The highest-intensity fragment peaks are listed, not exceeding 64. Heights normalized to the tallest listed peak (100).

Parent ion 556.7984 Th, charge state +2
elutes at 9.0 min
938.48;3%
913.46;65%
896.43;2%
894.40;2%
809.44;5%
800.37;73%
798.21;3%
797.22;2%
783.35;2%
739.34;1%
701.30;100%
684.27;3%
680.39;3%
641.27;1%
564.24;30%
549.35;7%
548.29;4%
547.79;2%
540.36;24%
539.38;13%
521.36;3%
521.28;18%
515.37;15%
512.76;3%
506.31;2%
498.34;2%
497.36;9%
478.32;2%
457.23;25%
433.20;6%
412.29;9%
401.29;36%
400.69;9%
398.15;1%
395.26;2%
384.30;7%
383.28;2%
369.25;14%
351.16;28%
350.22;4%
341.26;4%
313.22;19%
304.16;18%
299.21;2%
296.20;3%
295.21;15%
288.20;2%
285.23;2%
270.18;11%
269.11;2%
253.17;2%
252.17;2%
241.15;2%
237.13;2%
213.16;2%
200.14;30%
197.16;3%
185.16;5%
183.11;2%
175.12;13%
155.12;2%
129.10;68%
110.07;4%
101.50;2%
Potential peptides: {"AKLVHMEER": 0.99}
PTMs: none
Chemical formula: C47H81N15O14S
Matched intensity: 70%
Bonds covered: 8 of 8
Measured neutral mass: 1111.582 Da
Order taken from the database: none
Labelled peaks: 701.30 = y5 | 800.37 = y6 | 913.46 = y7 | 200.14 = b2 | 564.24 = y4 | 351.16 = y5++ | 457.23 = y7++ | 313.22 = b3 | 521.28 = y8++ | 304.16 = y2 | 295.21 = b3-H2O | 175.12 = y1 | 412.29 = b4 | 400.69 = y6++ | 549.35 = b5 | 384.30 = a4 | 433.20 = y3 | 185.16 = internal LV-CO | 809.44 = b7 | 350.22 = internal LVH | 548.29 = precursor-NH3++ | 341.26 = internal KLV | 110.07 = Imm-H | 680.39 = b6 | 296.20 = b3-NH3 | 938.48 = b8 | 183.11 = b2-NH3 | 547.79 = precursor-H2O++ | 237.13 = internal VH | 285.23 = a3 | 269.11 = internal HM | 896.43 = y7-NH3 | 213.16 = internal LV | 783.35 = y6-NH3 | 395.26 = b4-NH3 | 478.32 = internal KLVH | 398.15 = internal HME

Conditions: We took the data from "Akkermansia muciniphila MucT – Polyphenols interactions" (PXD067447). organism=Akkermansia muciniphila ATCC BAA-835. Sample details: strain: MucT (ATCC BAA-835); material: cells; medium: basal medium; treatment: vehicle control; time: 21 h. enzyme=trypsin. The instrument was Orbitrap Exploris 480, and the fragmentation method was HCD.